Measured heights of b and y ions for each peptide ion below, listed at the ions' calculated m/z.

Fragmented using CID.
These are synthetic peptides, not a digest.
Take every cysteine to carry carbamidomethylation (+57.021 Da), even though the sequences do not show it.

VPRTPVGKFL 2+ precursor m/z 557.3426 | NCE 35
moz 835.515 h 0.300 ion b8
moz 761.456 h 0.020 ion y7
moz 707.420 h 0.130 ion b7
moz 660.408 h 0.010 ion y6
moz 650.398 h 0.190 ion b6
moz 507.808 h 0.150 ion y9++
moz 491.795 h 1.000 ion b9++
moz 464.287 h 0.050 ion y4
moz 459.282 h 0.020 ion y8++
moz 454.277 h 0.020 ion b4
moz 418.261 h 0.240 ion b8++
moz 407.265 h 0.030 ion y3
moz 353.230 h 0.020 ion b3
moz 279.170 h 0.140 ion y2

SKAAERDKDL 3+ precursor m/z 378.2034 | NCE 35
moz 523.285 h 0.050 ion y9++
moz 501.254 h 0.090 ion b9++
moz 490.251 h 0.030 ion y4
moz 459.238 h 1.000 ion y8++
moz 443.741 h 0.100 ion b8++
moz 423.719 h 0.100 ion y7++
moz 358.208 h 0.010 ion b4
moz 323.680 h 0.040 ion y5++
moz 287.171 h 0.010 ion b3
moz 247.129 h 0.040 ion y2
moz 216.134 h 0.090 ion b2
moz 132.102 h 0.020 ion y1

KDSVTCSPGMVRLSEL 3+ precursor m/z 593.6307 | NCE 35
moz 1001.545 h 0.050 ion y9
moz 904.492 h 0.030 ion y8
moz 847.471 h 0.020 ion y7
moz 825.895 h 0.130 ion y15++
moz 824.395 h 1.000 ion b15++
moz 778.340 h 0.130 ion b7
moz 768.381 h 0.020 ion y14++
moz 759.874 h 0.640 ion b14++
moz 716.430 h 0.220 ion y6
moz 691.308 h 0.060 ion b6
moz 675.331 h 0.040 ion y12++
moz 659.816 h 0.150 ion b12++
moz 624.807 h 0.020 ion y11++
moz 617.362 h 0.070 ion y5
moz 581.765 h 0.100 ion b11++
moz 544.792 h 0.140 ion y10++
moz 532.231 h 0.050 ion b10++
moz 531.277 h 0.020 ion b5
moz 501.276 h 0.330 ion y9++
moz 466.711 h 0.010 ion b9++
moz 461.261 h 0.050 ion y4
moz 438.200 h 0.020 ion b8++
moz 430.230 h 0.030 ion b4
moz 424.239 h 0.020 ion y7++
moz 389.674 h 0.020 ion b7++
moz 348.177 h 0.040 ion y3
moz 261.145 h 0.040 ion y2
moz 244.129 h 0.010 ion b2

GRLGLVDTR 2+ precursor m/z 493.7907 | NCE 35
moz 812.462 h 0.040 ion b8
moz 773.452 h 0.110 ion y7
moz 711.415 h 1.000 ion b7
moz 660.367 h 0.070 ion y6
moz 603.346 h 0.020 ion y5
moz 596.388 h 0.050 ion b6
moz 465.280 h 0.030 ion y8++
moz 391.194 h 0.030 ion y3
moz 387.229 h 0.010 ion y7++
moz 384.235 h 0.010 ion b4
moz 276.167 h 0.850 ion y2
moz 214.130 h 0.040 ion b2
moz 175.119 h 0.080 ion y1

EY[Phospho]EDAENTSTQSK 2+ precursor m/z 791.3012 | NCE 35
moz 1435.490 h 0.060 ion b12
moz 1348.458 h 0.110 ion b11
moz 1220.399 h 0.030 ion b10
moz 1209.523 h 0.160 ion y11
moz 1119.351 h 0.010 ion b9
moz 1080.480 h 0.270 ion y10
moz 1032.319 h 0.090 ion b8
moz 965.453 h 0.290 ion y9
moz 931.272 h 0.090 ion b7
moz 894.416 h 0.570 ion y8
moz 817.229 h 0.090 ion b6
moz 765.374 h 1.000 ion y7
moz 726.780 h 0.260 ion y12++
moz 688.186 h 0.130 ion b5
moz 651.331 h 0.590 ion y6
moz 617.149 h 0.040 ion b4
moz 550.283 h 0.650 ion y5
moz 502.122 h 0.100 ion b3
moz 463.251 h 0.240 ion y4
moz 373.080 h 0.110 ion b2
moz 362.203 h 0.060 ion y3
moz 326.169 h 0.010 ion y6++
moz 234.145 h 0.050 ion y2

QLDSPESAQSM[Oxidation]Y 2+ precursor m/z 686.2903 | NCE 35
moz 1190.499 h 0.160 ion b11
moz 1130.431 h 0.020 ion y10
moz 1043.464 h 0.170 ion b10
moz 1015.404 h 0.120 ion y9
moz 956.432 h 1.000 ion b9
moz 928.372 h 0.500 ion y8
moz 831.319 h 0.020 ion y7
moz 828.373 h 0.700 ion b8
moz 757.336 h 0.290 ion b7
moz 702.276 h 0.420 ion y6
moz 670.304 h 0.620 ion b6
moz 615.244 h 0.390 ion y5
moz 544.207 h 0.630 ion y4
moz 541.262 h 0.020 ion b5
moz 444.209 h 0.300 ion b4
moz 416.149 h 0.770 ion y3
moz 357.177 h 0.080 ion b3
moz 329.117 h 0.170 ion y2
moz 242.150 h 0.030 ion b2

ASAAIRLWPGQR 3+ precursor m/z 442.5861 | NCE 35
moz 869.499 h 0.050 ion b8
moz 756.415 h 0.020 ion y6
moz 683.420 h 0.040 ion b7
moz 643.331 h 0.010 ion y5
moz 627.857 h 0.140 ion y11++
moz 584.341 h 1.000 ion y10++
moz 570.336 h 0.030 ion b6
moz 548.822 h 0.300 ion y9++
moz 513.304 h 0.200 ion y8++
moz 483.780 h 0.010 ion b9++
moz 457.252 h 0.520 ion y4
moz 456.762 h 0.040 ion y7++
moz 435.253 h 0.440 ion b8++
moz 414.235 h 0.020 ion b5
moz 378.711 h 0.010 ion y6++
moz 360.199 h 0.030 ion y3
moz 342.214 h 0.010 ion b7++
moz 322.169 h 0.020 ion y5++
moz 301.151 h 0.040 ion b4
moz 285.672 h 0.010 ion b6++
moz 230.114 h 0.010 ion b3
moz 229.130 h 0.140 ion y4++
moz 159.076 h 0.070 ion b2

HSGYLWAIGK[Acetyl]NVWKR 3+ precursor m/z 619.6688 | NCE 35
moz 1368.706 h 0.010 ion b12
moz 1299.732 h 0.010 ion y10
moz 1113.653 h 0.040 ion y9
moz 1042.616 h 0.090 ion y8
moz 985.489 h 0.030 ion b9
moz 929.532 h 0.360 ion y7
moz 928.468 h 0.060 ion b8
moz 872.510 h 0.090 ion y6
moz 860.470 h 1.000 ion y14++
moz 841.944 h 0.010 ion b14++
moz 816.954 h 0.750 ion y13++
moz 815.383 h 0.200 ion b7
moz 788.443 h 0.080 ion y12++
moz 777.896 h 0.020 ion b13++
moz 744.346 h 0.070 ion b6
moz 706.912 h 0.080 ion y11++
moz 702.405 h 0.130 ion y5
moz 684.857 h 0.040 ion b12++
moz 650.370 h 0.080 ion y10++
moz 588.362 h 0.050 ion y4
moz 578.301 h 0.020 ion b10++
moz 558.267 h 0.080 ion b5
moz 557.330 h 0.090 ion y9++
moz 521.811 h 0.140 ion y8++
moz 489.293 h 0.140 ion y3
moz 465.269 h 0.150 ion y7++
moz 445.183 h 0.030 ion b4
moz 436.759 h 0.030 ion y6++
moz 408.195 h 0.030 ion b7++
moz 372.677 h 0.040 ion b6++
moz 303.214 h 0.040 ion y2
moz 225.098 h 0.080 ion b2

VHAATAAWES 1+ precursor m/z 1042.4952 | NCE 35
moz 943.427 h 0.020 ion y9
moz 937.453 h 1.000 ion b9
moz 808.410 h 0.700 ion b8
moz 806.368 h 0.050 ion y8
moz 735.331 h 0.020 ion y7
moz 664.294 h 0.020 ion y6
moz 622.331 h 0.340 ion b7
moz 551.294 h 0.140 ion b6
moz 480.257 h 0.030 ion b5
moz 379.209 h 0.020 ion b4
moz 308.172 h 0.010 ion b3